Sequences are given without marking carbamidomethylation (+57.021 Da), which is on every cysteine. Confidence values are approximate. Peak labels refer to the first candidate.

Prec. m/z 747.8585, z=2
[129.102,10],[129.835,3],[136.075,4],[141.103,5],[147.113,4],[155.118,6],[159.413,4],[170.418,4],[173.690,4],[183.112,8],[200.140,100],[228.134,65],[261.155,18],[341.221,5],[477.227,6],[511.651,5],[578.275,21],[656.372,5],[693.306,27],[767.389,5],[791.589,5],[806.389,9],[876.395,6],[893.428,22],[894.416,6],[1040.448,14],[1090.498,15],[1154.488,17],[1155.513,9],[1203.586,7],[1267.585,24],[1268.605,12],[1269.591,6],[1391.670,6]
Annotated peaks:
129.102 → y1-H2O
147.113 → y1
200.140 → a2
228.134 → b2
261.155 → y2
341.221 → b3
477.227 → y4
578.275 → y5
693.306 → y6
806.389 → y7
876.395 → y8-NH3
893.428 → y8
1040.448 → y9
1090.498 → y10-CH4SO
1154.488 → y10
1203.586 → y11-CH4SO
1267.585 → y11
Leading candidate: NILNM[Oxidation]SLDTTDNK, probability 99%
Error: -0.5 ppm
Protein match: Nuclear pore complex protein Nup214 (LOC113491935, A0A7E5V9H4)
Taxon: Trichoplusia ni

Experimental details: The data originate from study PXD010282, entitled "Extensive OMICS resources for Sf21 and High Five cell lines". Species in the dataset: Spodoptera frugiperda and Trichoplusia ni. Sample details: strain: High Five; material: cells; extract: tryptic peptides, high pH reversed-phase prefractionated; method: MaxQuant Andromeda peak list, HCD FTMS. The digesting enzyme was trypsin. Fragment m/z values are singly charged equivalents where a charge could be assigned, and as recorded otherwise.